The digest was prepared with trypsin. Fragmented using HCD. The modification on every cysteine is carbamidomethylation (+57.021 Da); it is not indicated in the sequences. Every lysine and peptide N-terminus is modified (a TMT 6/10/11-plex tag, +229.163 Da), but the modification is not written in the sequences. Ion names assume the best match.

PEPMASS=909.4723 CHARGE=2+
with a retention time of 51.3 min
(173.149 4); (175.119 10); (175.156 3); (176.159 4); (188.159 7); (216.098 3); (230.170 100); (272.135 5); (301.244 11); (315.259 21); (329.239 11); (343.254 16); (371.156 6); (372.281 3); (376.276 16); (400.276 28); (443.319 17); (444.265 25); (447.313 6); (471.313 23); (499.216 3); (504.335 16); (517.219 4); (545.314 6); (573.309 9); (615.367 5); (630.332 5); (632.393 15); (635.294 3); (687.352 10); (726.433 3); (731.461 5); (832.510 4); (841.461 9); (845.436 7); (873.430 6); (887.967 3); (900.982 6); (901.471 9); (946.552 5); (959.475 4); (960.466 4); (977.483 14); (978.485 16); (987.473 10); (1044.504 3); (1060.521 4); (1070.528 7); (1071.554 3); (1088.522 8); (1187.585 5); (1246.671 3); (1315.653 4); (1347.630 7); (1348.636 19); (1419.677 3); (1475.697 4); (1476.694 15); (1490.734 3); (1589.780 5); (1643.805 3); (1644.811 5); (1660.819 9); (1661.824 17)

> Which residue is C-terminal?
It is arginine (R).

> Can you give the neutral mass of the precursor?
In daltons, 1816.930, from (m/z − 1.00728) × 2.

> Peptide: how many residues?
15 residues.

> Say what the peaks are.
175.119 [y1]; 635.294 [y5]; 977.483 [y8]; 1347.630 [y12]; 1475.697 [y14]; 343.254 [b1]; 400.276 [b2]; 471.313 [b3]; 726.433 [b6]; 841.461 [b7]; 272.135 [y2-NH3]; 517.219 [y4-NH3]; 959.475 [y8-H2O]; 315.259 [a1]; 372.281 [a2]; 443.319 [a3]; 371.156 [PSAD internal]; 499.216 [PSADQ internal]; 230.170 [intact tag]; 978.485 [y8 iso1]

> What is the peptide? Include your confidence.
  IGAPSADQTLTNMNR - near certain, 99%
Probable co-eluting peptide: VDEGGWNTVQGAK [z=2] - 376.276 [y1]; 444.265 [b2]; 447.313 [y2]; 504.335 [y3]; 573.309 [b3]; 630.332 [b4]; 632.393 [y4]; 687.352 [b5]; 731.461 [y5]; 832.510 [y6]; 873.430 [b6]; 946.552 [y7]; 987.473 [b7]; 1088.522 [b8]; 1187.585 [b9]; 1246.671 [y10]; 1315.653 [b10]; 1490.734 [y12]